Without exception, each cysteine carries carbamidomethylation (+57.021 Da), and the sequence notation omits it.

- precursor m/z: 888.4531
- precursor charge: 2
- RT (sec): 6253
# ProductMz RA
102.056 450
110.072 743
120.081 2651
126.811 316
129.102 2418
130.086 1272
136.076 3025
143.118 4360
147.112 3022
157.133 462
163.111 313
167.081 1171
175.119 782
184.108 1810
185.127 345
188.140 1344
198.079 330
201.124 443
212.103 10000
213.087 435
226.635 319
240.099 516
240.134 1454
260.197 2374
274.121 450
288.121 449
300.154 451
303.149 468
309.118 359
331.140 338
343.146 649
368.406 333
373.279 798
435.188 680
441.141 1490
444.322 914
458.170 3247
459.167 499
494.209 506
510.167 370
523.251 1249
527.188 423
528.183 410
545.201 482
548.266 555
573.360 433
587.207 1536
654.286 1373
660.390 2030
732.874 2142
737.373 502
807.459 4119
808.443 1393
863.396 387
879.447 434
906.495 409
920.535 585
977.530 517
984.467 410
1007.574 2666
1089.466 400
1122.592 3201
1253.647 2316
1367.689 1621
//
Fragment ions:
  147.112 y1+ +K
  260.197 y2+ +L
  373.279 y3+ +L
  444.322 y4+ +A
  573.360 y5+ +E
  660.390 y6+ +S
  807.459 y7+ +F
  920.535 y8+ +I
  1007.574 y9+ +S
  1122.592 y10+ +D
  1253.647 y11+ +M
  1367.689 y12+ +N
  732.874 y13++ +P
  523.251 b5+
  654.286 b6+ +M
  129.102 y1-H2O+
  130.086 y1-NH3+
  879.447 p-H2O++
  157.133 int. AL-CO
  184.108 int. PN-CO
  185.127 int. AL
  201.124 int. SL
  212.103 int. PN
  288.121 int. SEA
  435.188 int. FSEA
  458.170 int. PNMD
  545.201 int. PNMDS
  102.056 imm(E)
  120.081 imm(F)
Ranked matches: {"[Gln->pyro-Glu]-QSLPNMDSIFSEALLK": 0.99}
Mods: cyclisation to pyroglutamate on the N-terminus; Monoisotopic mass: 1774.8811 Da; Error: +5.9 ppm; Bonds covered: 13 of 15; Source protein: Peroxisomal bifunctional enzyme (EHHADH, Q08426); Location: 204-219; Species: Homo sapiens; Residues the ladder does not order: Q1-L3

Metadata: Organism(s): Homo sapiens. Sample conditions: material: liver tissue; method: LC-MS/MS, Q Exactive HF. Peptides were fragmented with HCD.